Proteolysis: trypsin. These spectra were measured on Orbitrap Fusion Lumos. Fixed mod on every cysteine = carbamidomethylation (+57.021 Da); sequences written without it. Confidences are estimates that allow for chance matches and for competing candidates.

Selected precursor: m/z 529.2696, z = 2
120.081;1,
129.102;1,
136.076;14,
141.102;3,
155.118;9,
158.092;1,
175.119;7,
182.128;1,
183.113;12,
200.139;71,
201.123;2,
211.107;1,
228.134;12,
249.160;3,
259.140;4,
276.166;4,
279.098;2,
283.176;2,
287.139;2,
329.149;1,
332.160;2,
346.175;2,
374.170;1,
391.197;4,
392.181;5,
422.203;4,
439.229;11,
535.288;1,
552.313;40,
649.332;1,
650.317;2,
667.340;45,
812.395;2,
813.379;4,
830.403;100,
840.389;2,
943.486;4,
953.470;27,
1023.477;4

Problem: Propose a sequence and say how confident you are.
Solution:
1. NLYDLYTR (prob. 0.99)

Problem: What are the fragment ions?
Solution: y1 = 175.119; y2 = 276.166; y3 = 439.229; y4 = 552.313; y5 = 667.340; y6 = 830.403; y7 = 943.486; b2 = 228.134; b3 = 391.197; y1-NH3 = 158.092; y2-NH3 = 259.140; y3-NH3 = 422.203; y4-NH3 = 535.288; y5-H2O = 649.332; y5-NH3 = 650.317; y6-H2O = 812.395; y6-NH3 = 813.379; b2-NH3 = 211.107; b3-NH3 = 374.170; a2 = 200.139; internal YD = 279.098; internal LYD = 392.181; imm Y = 136.076

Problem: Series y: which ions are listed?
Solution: y1, y2, y3, y4, y5, y6 and y7.